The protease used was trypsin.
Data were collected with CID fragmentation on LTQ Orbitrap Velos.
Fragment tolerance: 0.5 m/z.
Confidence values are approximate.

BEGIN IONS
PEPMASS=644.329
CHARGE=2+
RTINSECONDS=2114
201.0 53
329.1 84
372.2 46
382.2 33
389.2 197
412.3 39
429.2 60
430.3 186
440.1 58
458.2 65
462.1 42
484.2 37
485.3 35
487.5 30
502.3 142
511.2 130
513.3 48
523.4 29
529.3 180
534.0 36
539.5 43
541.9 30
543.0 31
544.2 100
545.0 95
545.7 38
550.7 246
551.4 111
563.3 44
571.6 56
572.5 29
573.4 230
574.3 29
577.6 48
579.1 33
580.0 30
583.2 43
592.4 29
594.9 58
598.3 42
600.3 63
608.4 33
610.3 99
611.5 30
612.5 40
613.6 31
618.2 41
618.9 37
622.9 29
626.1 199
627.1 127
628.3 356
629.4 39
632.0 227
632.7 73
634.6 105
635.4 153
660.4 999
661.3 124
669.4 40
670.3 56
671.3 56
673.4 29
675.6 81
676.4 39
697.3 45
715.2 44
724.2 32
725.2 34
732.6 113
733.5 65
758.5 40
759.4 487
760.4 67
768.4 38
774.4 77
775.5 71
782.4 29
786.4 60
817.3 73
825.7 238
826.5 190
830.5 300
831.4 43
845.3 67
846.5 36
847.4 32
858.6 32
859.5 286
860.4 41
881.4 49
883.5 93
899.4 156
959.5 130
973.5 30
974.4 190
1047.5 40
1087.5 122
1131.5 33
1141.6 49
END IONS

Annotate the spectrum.
389.2: y3
502.3: y4
573.4: y5
660.4: y6
759.4: y7
830.5: y8
959.5: y9
1131.5: y11
329.1: b4
458.2: b5
529.3: b6
628.3: b7
715.2: b8
786.4: b9
899.4: b10
1141.6: b12
372.2: y3-NH3
440.1: b5-H2O
511.2: b6-H2O
610.3: b7-H2O
697.3: b8-H2O
768.4: b9-H2O
881.4: b10-H2O
430.3: a5
600.3: a7
635.4: precursor-H2O^2+
574.3: y5 isotope
611.5: b7-H2O isotope
629.4: b7 isotope
661.3: y6 isotope
760.4: y7 isotope
831.4: y8 isotope

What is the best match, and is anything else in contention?
VGGDEAVSALNQK
Posterior probability: 99%

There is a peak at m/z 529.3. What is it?
Assignment for m/z 529.3: b6, i.e. the first 6 residues (VGGDEA), charge 1+.

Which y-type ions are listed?
y3, y4, y5, y6, y7, y8, y9 and y11.

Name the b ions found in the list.
b4, b5, b6, b7, b8, b9, b10 and b12.